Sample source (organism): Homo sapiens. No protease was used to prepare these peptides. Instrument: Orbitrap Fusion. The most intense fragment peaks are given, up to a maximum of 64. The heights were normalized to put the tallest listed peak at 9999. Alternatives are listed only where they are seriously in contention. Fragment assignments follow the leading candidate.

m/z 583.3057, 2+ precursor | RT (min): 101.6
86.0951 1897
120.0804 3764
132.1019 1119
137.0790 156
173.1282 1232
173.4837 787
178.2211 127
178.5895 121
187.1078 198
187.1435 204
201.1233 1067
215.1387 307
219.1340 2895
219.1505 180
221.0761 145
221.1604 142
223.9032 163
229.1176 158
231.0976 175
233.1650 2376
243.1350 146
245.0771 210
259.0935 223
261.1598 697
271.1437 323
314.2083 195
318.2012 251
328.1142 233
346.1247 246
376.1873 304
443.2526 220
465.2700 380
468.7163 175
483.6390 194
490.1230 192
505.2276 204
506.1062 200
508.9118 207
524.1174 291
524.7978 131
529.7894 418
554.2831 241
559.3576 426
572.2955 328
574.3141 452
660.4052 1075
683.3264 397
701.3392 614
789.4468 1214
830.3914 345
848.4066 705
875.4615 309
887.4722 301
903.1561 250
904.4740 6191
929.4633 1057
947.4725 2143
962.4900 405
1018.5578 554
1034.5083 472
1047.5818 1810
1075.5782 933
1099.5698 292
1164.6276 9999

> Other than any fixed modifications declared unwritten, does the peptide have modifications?
Nope.

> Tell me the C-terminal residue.
It is leucine or isoleucine (L/I).

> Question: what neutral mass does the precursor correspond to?
M = (m/z − 1.00728) × 2 = 1164.597 Da.

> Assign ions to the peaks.
132.1019 y1 | 219.1340 y2 | 318.2012 y3 | 465.2700 y4 | 201.1233 b2 | 314.2083 b3 | 443.2526 b4 | 572.2955 b5 | 701.3392 b6 | 848.4066 b7 | 947.4725 b8 | 1034.5083 b9 | 554.2831 b5-H2O | 683.3264 b6-H2O | 830.3914 b7-H2O | 929.4633 b8-H2O | 173.1282 a2 | 86.0951 immonium L/I | 120.0804 immonium F

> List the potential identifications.
SIIEEEFVSL, probability 99%
Probable co-eluting peptide: FLDETLRSLA, charge 2, m/z 582.82; its peaks: 261.1598 b2 | 376.1873 b3 | 505.2276 b4 | 559.3576 y5 | 660.4052 y6 | 789.4468 y7 | 875.4615 b7 | 904.4740 y8 | 962.4900 b8 | 1075.5782 b9